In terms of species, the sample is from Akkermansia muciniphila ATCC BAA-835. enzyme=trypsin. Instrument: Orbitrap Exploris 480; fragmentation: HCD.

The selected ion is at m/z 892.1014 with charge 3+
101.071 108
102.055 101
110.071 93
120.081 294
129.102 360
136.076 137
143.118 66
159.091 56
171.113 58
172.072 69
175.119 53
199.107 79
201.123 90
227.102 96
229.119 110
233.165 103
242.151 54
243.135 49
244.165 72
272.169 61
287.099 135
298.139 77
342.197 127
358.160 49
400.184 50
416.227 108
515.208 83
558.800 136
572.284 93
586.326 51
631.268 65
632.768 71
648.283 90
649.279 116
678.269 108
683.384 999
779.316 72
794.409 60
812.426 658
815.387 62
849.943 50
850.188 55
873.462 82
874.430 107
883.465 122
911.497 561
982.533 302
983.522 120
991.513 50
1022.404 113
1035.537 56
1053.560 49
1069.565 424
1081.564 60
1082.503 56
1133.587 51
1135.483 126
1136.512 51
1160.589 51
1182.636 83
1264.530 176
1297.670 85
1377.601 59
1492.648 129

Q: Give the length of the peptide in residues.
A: 25 residues long.

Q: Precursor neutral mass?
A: Using (m/z − 1.00728) × 3, the mass is 2673.282 Da.

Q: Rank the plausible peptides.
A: NGDLDYTDQLELDLSAVEPAVSGPR
Reliability: almost certain

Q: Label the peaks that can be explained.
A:
175.119  y1
272.169  y2
416.227  y4
586.326  y6
683.384  y7
342.197  y7++
812.426  y8
911.497  y9
982.533  y10
1069.565  y11
1182.636  y12
1297.670  y13
172.072  b2
287.099  b3
400.184  b4
515.208  b5
678.269  b6
779.316  b7
1022.404  b9
1135.483  b10
1264.530  b11
1377.601  b12
1492.648  b13
794.409  y8-H2O
143.118  internal-AV-CO
171.113  internal-AV
199.107  internal-EP-CO
201.123  internal-LS
227.102  internal-EP
229.119  internal-DL
242.151  internal-QL
243.135  internal-LE
298.139  internal-EPA
358.160  internal-ELD
101.071  Q immonium
102.055  E immonium
136.076  Y immonium

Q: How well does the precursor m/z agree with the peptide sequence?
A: Since the calculated m/z is 892.0996, the error works out to +2.0 ppm.

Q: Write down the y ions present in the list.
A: y1, y2, y4, y6, y7, y8, y9, y10, y11, y12 and y13.